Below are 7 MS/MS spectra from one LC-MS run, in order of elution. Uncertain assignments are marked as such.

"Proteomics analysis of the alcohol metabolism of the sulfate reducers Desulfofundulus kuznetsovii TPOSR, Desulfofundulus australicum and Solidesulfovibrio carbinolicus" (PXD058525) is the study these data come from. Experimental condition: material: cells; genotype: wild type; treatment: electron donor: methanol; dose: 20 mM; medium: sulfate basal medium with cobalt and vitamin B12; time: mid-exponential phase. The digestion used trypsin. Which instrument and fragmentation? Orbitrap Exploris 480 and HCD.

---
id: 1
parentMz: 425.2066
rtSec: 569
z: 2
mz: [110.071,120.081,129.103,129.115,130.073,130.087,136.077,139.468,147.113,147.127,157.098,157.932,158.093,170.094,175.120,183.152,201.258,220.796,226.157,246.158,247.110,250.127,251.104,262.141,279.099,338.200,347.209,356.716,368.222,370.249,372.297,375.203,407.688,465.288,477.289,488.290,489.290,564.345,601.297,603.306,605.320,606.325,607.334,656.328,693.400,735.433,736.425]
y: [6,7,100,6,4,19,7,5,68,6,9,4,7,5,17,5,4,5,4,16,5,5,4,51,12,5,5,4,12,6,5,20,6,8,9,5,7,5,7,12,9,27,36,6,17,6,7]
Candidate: unidentified

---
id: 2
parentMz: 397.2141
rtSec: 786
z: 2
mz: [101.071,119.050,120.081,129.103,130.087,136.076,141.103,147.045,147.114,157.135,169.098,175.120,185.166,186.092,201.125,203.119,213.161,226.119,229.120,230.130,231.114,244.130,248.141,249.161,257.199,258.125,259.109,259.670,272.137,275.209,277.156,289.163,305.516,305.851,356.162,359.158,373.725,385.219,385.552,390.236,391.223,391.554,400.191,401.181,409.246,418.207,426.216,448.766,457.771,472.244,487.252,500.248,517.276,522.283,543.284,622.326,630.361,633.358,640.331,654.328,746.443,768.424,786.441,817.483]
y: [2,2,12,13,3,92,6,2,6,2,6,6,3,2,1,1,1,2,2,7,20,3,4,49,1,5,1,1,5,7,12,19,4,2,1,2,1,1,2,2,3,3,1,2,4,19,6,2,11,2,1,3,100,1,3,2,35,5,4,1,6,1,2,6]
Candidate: unknown

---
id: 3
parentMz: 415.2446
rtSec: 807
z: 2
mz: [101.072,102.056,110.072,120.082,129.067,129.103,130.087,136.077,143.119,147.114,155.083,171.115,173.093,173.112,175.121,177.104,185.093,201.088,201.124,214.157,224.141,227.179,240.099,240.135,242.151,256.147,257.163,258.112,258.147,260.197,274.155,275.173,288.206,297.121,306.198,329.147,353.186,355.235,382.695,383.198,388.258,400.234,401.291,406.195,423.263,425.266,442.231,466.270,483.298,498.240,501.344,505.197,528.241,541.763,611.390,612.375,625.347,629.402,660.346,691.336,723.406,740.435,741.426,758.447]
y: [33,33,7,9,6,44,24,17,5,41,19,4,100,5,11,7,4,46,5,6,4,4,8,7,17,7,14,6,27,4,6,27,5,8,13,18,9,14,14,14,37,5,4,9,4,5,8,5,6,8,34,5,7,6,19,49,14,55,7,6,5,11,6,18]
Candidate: AEQLLQK, 0.95
Fragment assignments:
101.072,immonium Q
102.056,immonium E
129.103,y1-18
130.087,y1-17
147.114,y1
173.093,a2
201.088,b2
214.157,int(QL-28)
227.179,int(LL)
240.099,int(EQ-18)
242.151,int(QL)
257.163,y2-18
258.112,int(EQ)
258.147,y2-17
275.173,y2
329.147,b3
355.235,int(QLL)
388.258,y3
442.231,b4
483.298,int(QLLQ)
501.344,y4
612.375,y5-17
629.402,y5
740.435,y6-18
741.426,y6-17
758.447,y6

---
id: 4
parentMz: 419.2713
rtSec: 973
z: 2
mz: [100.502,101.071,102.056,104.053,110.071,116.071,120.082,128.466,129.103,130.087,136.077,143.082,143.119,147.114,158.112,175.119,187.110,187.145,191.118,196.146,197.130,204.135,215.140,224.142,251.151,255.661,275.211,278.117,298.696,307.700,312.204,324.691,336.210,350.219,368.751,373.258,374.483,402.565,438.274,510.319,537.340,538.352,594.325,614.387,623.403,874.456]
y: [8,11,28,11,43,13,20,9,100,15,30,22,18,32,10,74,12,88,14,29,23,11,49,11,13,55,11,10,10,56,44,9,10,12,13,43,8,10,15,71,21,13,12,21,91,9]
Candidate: TLLHVVR, 0.85
Fragment assignments:
110.071,immonium H
175.119,y1
187.145,a2
197.130,b2-18
215.140,b2
224.142,b4-18^2
251.151,int(LH)
255.661,y4^2
312.204,y5^2
350.219,int(LHV)
368.751,y6^2
373.258,y3
510.319,y4
623.403,y5

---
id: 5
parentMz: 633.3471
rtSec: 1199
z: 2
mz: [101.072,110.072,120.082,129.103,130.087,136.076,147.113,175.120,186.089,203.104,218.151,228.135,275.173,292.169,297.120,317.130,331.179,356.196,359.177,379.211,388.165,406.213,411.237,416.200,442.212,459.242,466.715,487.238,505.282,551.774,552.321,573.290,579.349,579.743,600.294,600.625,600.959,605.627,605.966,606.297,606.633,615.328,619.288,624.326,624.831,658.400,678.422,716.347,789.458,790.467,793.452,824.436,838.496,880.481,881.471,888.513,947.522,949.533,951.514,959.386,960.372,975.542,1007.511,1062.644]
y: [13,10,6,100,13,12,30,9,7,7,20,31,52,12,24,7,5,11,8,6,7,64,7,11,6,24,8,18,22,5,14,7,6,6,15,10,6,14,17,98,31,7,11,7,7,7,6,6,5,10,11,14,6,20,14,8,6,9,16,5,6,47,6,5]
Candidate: no reliable match

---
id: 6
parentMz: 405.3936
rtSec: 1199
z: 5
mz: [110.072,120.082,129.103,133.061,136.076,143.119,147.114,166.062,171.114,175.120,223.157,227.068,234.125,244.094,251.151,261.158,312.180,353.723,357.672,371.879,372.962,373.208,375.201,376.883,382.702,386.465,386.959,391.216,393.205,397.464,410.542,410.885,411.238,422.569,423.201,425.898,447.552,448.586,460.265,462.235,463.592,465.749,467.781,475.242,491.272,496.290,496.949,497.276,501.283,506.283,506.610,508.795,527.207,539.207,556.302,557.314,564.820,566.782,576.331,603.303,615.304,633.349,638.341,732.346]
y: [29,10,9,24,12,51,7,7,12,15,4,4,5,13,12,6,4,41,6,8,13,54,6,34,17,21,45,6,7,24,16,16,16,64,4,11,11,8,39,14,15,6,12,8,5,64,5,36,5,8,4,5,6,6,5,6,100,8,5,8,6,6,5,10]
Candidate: no reliable match

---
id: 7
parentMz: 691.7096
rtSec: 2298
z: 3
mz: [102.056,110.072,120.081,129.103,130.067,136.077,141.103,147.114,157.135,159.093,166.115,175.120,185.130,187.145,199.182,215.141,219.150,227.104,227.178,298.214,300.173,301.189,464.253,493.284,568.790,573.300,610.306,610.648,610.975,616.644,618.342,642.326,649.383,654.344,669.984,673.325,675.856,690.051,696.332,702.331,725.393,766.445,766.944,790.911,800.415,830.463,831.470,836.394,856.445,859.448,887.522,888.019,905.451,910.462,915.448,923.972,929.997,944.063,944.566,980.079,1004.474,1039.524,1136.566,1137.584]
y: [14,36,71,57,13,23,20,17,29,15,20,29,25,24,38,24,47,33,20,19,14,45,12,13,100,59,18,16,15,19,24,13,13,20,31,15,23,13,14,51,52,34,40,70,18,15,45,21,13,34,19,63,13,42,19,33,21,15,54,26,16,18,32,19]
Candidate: LLEHMVDTVLYLEGERR, 0.90
Fragment assignments:
102.056,immonium E
110.072,immonium H
136.077,immonium Y
166.115,y2^2
175.120,y1
199.182,a2
227.178,b2
493.284,b4
573.300,y14^3
618.342,y10^2
675.856,y11^2
725.393,y12^2
790.911,y13^2
859.448,y14^2
905.451,y7-17
915.448,y15-17^2
923.972,y15^2